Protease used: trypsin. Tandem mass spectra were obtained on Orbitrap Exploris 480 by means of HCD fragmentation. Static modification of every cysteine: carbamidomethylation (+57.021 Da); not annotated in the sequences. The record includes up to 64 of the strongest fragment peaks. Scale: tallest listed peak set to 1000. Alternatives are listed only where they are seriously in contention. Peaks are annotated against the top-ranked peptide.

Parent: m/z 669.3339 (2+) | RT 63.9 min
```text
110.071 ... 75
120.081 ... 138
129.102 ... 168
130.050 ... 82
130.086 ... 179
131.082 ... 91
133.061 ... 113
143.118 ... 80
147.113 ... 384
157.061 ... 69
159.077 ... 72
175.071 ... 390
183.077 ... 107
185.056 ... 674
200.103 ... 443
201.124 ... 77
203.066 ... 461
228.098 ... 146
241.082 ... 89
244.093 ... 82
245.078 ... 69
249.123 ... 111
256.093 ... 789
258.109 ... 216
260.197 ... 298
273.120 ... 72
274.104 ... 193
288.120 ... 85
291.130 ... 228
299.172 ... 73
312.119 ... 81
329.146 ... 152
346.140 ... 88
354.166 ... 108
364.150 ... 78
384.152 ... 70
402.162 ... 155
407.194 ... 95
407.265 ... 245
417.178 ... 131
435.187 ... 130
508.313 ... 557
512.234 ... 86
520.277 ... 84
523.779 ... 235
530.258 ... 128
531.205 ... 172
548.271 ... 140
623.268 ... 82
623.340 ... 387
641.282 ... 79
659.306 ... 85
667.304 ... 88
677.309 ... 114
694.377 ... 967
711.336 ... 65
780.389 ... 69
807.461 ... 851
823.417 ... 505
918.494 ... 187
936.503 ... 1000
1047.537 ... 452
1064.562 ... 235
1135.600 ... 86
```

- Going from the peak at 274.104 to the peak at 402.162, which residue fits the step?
  The two peaks differ by 128.058; this matches glutamine (Q), residue mass 128.059.

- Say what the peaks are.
  y1 +K	147.11
y2 +I	260.20
y3 +F	407.27
y4 +T	508.31
y5 +D	623.34
y6 +A	694.38
y7 +L	807.46
y8 +E	936.50
y9 +Q	1064.56
y10 +A	1135.60
b2 +DS	203.07
b3 +A	274.10
b4 +Q	402.16
b5 +E	531.21
y1-H2O	129.10
y1-NH3	130.09
y8-H2O	918.49
y9-NH3	1047.54
y9-H2O^2	523.78
b2-H2O	185.06
b3-H2O	256.09
b4-H2O	384.15
a2	175.07
int(SA-CO)	131.08
int(SA)	159.08
int(AQ)	200.10
int(TF)	249.12
int(QE)	258.11
int(ADT)	288.12
int(AQE)	329.15
int(DTF-H2O)	346.14
int(DTF)	364.15
int(ADTF)	435.19
imm. F	120.08

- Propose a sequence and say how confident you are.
  DSAQELADTFIK
Conf.: secure

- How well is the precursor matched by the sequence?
  The error is +1.6 ppm, given a calculated m/z of 669.3328.

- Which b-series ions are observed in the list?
  b2, b3, b4 and b5.

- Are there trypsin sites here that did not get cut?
  Zero.

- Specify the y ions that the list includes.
  y1, y2, y3, y4, y5, y6, y7, y8, y9 and y10.